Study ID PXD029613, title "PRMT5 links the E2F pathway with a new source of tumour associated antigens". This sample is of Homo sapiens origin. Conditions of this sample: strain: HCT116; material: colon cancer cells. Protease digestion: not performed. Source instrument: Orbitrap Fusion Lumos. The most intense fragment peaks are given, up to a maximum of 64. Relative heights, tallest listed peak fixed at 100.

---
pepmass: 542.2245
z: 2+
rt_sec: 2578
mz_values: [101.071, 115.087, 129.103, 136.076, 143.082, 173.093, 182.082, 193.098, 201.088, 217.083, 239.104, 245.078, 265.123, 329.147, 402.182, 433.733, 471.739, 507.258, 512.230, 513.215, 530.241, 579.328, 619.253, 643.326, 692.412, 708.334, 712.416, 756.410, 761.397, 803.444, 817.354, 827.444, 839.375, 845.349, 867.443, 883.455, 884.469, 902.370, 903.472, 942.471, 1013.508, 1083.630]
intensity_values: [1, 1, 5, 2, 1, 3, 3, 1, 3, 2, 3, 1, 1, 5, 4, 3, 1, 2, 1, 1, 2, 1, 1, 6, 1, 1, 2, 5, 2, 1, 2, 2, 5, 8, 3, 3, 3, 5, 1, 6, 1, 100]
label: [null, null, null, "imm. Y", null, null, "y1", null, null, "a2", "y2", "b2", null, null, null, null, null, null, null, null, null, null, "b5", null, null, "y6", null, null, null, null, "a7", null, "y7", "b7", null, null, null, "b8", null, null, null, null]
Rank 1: DEMRSPEGY
Estimated confidence: almost certain
Modifications: none | Chemical formula: C44H66N12O18S | Calculated mass: 1082.4339 Da | Error: +0.5 ppm | Share of listed intensity explained: 16% | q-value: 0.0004 | Species: Homo sapiens | Observed mass: 1082.434 Da